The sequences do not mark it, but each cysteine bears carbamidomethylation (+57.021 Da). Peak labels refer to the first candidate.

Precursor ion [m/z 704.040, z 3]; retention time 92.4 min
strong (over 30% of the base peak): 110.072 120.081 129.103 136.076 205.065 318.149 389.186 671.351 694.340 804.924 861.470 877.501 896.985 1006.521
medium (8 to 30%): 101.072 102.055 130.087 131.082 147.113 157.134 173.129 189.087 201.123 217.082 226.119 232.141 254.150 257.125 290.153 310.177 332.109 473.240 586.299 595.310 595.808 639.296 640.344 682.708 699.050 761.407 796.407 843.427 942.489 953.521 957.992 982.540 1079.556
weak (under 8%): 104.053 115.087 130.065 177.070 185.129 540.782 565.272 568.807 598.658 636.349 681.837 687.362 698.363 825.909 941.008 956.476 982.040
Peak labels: 147.11 y1 +K | 310.18 y2 +Y | 473.24 y3 +Y | 843.43 y7 | 942.49 y8 +V | 1079.56 y9 +H | 761.41 y13++ | 804.92 y14++ +S | 861.47 y15++ +L | 896.99 y16++ +A | 953.52 y17++ +L | 982.04 y18++ +G | 205.07 b2 +M[+15.9949]G | 318.15 b3 +L | 389.19 b4 +A | 129.10 y1-H2O | 130.09 y1-NH3 | 796.41 y14-NH3++ | 254.15 b3-CH4SO | 177.07 a2 | 290.15 a3 | 682.71 parent-CH4SO+++ | 698.36 parent-NH3+++ | 157.13 internal LA-CO | 173.13 internal LS-CO | 185.13 internal LA | 201.12 internal LS | 102.06 immonium E | 104.05 immonium M | 110.07 immonium H | 136.08 immonium Y
ID: M[+15.9949]GLALSSLNKHVEAVAYYK, very high, 99%
Modifications: oxidation on M1
Monoisotopic mass: 2109.0929 Da
Bond coverage: 12 of 18
Protein: Small glutamine-rich tetratricopeptide repeat-containing protein alpha (SGTA, O43765)
Position in protein: 165-183
Taxon: Homo sapiens

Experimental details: The sample originates from Homo sapiens. Sample conditions: strain: K562; material: cytoplasmic fraction; extract: total protein; method: nanoLC-MS/MS Q Exactive Plus, data-dependent. Digest: trypsin. Fragment ions were generated by HCD.